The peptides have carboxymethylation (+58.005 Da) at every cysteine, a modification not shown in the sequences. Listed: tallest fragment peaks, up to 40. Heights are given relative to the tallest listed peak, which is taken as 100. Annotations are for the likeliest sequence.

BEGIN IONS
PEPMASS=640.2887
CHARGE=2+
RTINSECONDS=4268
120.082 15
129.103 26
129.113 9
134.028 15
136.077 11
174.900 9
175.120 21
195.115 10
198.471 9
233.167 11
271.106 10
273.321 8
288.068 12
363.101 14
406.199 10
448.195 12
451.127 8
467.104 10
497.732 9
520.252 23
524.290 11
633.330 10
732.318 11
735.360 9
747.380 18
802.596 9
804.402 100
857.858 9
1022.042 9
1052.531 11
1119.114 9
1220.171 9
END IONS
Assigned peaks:
804.402  y10
520.252  y6
175.120  y1
747.380  y9
363.101  b4
288.068  b3-H2O
633.330  y7
129.113  immonium R
Candidate: GSCGIGGGIGGGSSR, 99%
PTMs: only the fixed ones
Calculated mass: 1278.5623 Da
Bond coverage: 6 of 14
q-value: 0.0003
Residues the ladder does not order: G1-G4, G10-S14

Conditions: Organism(s): Homo sapiens. Sample details: material: immortalized podocytes, streptavidin pulldown; treatment: BioID bait Cdc42; genotype: nucleotide-free mutant. Proteins were digested with trypsin. Acquisition was done on Orbitrap Fusion.